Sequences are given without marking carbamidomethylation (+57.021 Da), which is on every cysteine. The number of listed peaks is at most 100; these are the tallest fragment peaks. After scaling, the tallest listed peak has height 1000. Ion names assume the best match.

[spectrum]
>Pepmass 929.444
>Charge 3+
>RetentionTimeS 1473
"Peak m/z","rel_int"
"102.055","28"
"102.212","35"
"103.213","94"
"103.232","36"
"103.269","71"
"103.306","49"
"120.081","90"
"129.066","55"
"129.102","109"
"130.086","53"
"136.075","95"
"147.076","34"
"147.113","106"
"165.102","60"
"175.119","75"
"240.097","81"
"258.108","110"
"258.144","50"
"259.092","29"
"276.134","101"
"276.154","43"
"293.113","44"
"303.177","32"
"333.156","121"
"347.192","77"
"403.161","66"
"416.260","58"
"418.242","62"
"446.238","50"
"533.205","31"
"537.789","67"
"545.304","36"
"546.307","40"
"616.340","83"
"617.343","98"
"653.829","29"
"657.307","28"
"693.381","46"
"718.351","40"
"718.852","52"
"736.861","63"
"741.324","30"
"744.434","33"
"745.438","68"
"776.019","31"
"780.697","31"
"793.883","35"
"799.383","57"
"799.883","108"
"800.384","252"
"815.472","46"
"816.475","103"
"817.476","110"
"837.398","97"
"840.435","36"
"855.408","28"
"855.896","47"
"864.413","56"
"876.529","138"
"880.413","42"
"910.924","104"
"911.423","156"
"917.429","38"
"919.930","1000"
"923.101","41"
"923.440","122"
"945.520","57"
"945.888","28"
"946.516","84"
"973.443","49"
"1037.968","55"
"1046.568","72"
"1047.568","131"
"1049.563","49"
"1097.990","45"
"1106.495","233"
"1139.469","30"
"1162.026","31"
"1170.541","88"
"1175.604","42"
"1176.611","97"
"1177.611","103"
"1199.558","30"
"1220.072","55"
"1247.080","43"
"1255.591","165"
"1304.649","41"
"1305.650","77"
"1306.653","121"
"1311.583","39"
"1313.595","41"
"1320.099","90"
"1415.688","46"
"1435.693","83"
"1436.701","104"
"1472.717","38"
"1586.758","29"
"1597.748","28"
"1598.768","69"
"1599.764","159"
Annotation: 1106.50: y19 2+, 1255.59: b22 2+, 923.44: prec-NH3 3+, 333.16: b3, 129.10: y1-H2O, 147.11: y1, 276.13: b2, 837.40: y22 3+, 1320.10: b23 2+, 120.08: imm F, 1170.54: y20 2+, 347.19: y3, 537.79: y9 2+, 736.86: y13 2+, 418.24: a4, 1220.07: b21 2+, 1037.97: y18 2+, 130.09: y1-NH3, 258.14: y2-H2O, 446.24: b4, 973.44: y17 2+, 1415.69: y12, 693.38: b6-H2O, 1097.99: y19-NH3 2+, 1247.08: b22-NH3 2+, 276.15: y2, 923.10: prec-H2O 3+, 1313.60: b11, 1311.58: b23-NH3 2+, 1472.72: y13, 840.44: b7, 793.88: y14 2+, 1162.03: y20-NH3 2+, 1199.56: b10, 1586.76: y14, 102.06: imm E, 657.31: b11 2+
Call: FQGIKHECQANGPEDLNRACIAEK with an M+1 precursor (prob. 99%)
Molecular formula: C116H185N37O39S2; Calculated mass: 2784.3072 Da; Backbone bonds with an ion: 13 of 23; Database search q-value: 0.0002; Protein: Destrin (DSTN, P60981); Order taken from the database: F1-Q2, C8-A10, P13-D15, L16-I21

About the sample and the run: Organism: Homo sapiens. Sample conditions: material: right atrium biopsy; clinical group: mitral valve regurgitation; fraction: 5. Digestion enzyme: trypsin. These are HCD spectra acquired on Q Exactive.